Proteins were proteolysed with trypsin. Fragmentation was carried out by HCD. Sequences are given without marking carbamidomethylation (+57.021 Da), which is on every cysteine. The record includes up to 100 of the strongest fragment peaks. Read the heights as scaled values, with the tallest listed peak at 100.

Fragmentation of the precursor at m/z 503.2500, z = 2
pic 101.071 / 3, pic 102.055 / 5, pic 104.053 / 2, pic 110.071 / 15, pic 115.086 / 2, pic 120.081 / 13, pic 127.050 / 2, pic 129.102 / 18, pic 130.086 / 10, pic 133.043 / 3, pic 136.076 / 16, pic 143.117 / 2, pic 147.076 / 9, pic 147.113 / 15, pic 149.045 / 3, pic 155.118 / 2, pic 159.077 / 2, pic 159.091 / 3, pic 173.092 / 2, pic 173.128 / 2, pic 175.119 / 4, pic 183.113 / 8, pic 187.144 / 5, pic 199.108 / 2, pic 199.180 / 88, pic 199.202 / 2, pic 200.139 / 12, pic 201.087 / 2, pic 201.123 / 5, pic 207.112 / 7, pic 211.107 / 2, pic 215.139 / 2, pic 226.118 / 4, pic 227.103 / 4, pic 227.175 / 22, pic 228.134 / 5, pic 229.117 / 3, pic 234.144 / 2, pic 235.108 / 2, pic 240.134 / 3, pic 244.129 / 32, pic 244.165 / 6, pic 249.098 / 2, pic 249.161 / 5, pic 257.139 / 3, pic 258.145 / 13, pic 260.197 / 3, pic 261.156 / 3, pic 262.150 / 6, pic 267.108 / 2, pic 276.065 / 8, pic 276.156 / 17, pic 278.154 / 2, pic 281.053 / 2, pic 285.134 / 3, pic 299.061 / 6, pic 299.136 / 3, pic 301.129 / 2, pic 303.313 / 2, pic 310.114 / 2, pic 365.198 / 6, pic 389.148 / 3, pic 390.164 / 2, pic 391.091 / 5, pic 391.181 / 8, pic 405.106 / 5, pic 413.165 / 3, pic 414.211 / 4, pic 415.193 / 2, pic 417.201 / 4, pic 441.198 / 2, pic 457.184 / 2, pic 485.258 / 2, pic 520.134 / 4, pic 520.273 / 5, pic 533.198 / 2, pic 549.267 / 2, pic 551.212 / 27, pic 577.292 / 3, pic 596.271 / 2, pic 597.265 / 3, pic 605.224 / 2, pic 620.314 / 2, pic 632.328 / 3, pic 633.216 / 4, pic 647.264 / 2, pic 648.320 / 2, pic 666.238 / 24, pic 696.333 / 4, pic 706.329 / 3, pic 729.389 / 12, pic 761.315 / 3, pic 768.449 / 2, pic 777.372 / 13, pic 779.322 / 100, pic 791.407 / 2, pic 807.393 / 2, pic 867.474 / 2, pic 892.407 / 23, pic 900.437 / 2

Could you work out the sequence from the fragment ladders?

Precursor: m/z 503.2500; charge: 2+; neutral mass: 1004.485 Da.

The y ladder begins at 19.018 (water plus a proton) and is read from the C-terminus:
y1 147.113: +128.095 = K
y2 276.156: +129.043 = E
y3 391.181: +115.025 = D
y4 551.212: +160.031 = C(+57.02)
y5 666.238: +115.026 = D
y6 779.322: +113.084 = L/I
y7 892.407: +113.085 = L/I
Subtract the last y ion from the whole peptide (MH+): 113.09 = L/I

Record: peptide IILDCDEK, matched; mass 1004.485 Da, calculated. The masses do not tell L from I, so that choice is not read from the ladders.

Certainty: 99%
Fragment annotation: 102.055 (imm. E), 129.102 (y1-H2O), 130.086 (y1-NH3), 133.043 (imm. C(cam)), 147.113 (y1), 199.180 (a2), 201.123 (int. LD-CO), 227.175 (b2), 229.117 (int. LD), 258.145 (y2-H2O), 267.108 (y4-H2O 2+), 276.065 (int. DC), 276.156 (y2), 389.148 (int. LDC), 390.164 (y6 2+), 391.091 (int. DCD), 391.181 (y3), 405.106 (int. CDE), 520.134 (int. DCDE), 533.198 (y4-H2O), 551.212 (y4), 666.238 (y5), 761.315 (y6-H2O), 779.322 (y6), 892.407 (y7)